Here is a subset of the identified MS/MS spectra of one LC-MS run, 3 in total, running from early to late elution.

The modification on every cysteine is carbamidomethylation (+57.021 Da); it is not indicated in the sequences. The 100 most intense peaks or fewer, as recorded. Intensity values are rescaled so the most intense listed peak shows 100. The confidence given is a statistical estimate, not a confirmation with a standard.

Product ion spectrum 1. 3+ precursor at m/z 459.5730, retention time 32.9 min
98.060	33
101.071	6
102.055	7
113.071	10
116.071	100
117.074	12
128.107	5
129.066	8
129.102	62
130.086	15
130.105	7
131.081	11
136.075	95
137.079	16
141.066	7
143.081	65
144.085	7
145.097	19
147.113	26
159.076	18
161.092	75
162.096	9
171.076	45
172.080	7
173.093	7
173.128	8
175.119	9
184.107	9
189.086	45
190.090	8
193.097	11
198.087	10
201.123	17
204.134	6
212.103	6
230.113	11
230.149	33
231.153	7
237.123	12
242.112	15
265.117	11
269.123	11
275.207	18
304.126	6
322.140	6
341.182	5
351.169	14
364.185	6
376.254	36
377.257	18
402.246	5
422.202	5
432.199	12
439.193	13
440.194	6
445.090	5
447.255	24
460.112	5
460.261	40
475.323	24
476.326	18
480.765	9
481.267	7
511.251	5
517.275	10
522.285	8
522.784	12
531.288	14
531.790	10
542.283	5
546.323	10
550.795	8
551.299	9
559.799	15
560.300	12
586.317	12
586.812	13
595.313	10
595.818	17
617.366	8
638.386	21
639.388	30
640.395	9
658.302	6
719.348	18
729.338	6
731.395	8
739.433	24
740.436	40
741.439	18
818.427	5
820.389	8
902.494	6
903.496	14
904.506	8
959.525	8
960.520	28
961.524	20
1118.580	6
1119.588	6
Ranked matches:
* STAGTGYTYVTKK (confidence 0.99)
Theoretical neutral mass: 1375.6983 Da | Backbone bonds with an ion: 9 of 12
Peak assignments: immonium Y (136.075), a2 (161.092), y1-H2O (129.102), b2 (189.086), b2-H2O (171.076), y3 (376.254), y1 (147.113), y6 (739.433), y4 (475.323), y5 (638.386), y3 13C (377.257), y2 (275.207), immonium Y 13C (137.079), b3-H2O (242.112), y1-NH3 (130.086), internal TAG (230.113), a2 13C (162.096), b2 13C (190.090), y8 (959.525), b2-H2O 13C (172.080), y1-H2O 13C (130.105), internal TAG-H2O (212.103), internal TYV (364.185), internal TGY-H2O (304.126), internal TGY (322.140), y7 (902.494)

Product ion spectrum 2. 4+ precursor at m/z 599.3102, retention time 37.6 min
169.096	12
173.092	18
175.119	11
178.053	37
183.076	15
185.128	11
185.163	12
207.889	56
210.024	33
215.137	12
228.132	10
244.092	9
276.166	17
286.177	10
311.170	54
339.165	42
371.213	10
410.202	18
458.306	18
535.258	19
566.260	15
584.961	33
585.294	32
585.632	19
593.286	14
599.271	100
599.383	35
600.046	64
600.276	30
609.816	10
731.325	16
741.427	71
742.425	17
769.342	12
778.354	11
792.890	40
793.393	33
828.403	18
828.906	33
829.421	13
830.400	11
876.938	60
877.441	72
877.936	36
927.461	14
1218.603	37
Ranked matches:
* EAGVALTPAGATHPHGADPADAVIR (confidence 0.90)
Theoretical neutral mass: 2393.2088 Da | Backbone bonds with an ion: 8 of 24
Peak assignments: y18 2+ 13C (877.441), y7 (741.427), y18 2+ (876.938), b4-H2O (339.165), y16 2+ (792.890), y12 (1218.603), y18 2+ 13C2 (877.936), y16 2+ 13C (793.393), y18 3+ (584.961), y17 2+ 13C (828.906), y18 3+ 13C (585.294), y18 3+ 13C2 (585.632), internal PAGATH (535.258), y4 (458.306), a2 (173.092), y17 2+ (828.403), b5-H2O (410.202), y7 13C (742.425), b2-H2O (183.076), y19 2+ (927.461), internal LT (215.137), internal PA (169.096), internal AL (185.128), y1 (175.119), y12 2+ (609.816), internal ALT (286.177), y7 2+ (371.213), internal AGV (228.132), internal GAD (244.092)

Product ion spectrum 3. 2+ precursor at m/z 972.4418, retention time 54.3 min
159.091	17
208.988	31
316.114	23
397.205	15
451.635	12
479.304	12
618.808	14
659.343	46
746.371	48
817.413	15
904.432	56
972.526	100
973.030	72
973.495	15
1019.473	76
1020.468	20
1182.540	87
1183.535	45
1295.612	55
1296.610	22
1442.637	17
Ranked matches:
* ADEWFLYDSASPTASGAR (confidence 0.90)
Theoretical neutral mass: 1942.8697 Da | Backbone bonds with an ion: 8 of 17
Peak assignments: y12 (1182.540), y11 (1019.473), y10 (904.432), y13 (1295.612), y8 (746.371), y7 (659.343), y12 13C (1183.535), b3 (316.114), y13 13C (1296.610), y11 13C (1020.468), immonium W (159.091), y9 (817.413)

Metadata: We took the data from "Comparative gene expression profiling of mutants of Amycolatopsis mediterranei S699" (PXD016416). Taxon: Amycolatopsis mediterranei S699. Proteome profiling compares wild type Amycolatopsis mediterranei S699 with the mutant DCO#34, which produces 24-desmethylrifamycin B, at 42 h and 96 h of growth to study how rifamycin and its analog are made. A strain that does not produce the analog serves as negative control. Recorded for this sample: material: cells. Protease for the digest: trypsin. Analysis was carried out on Q Exactive.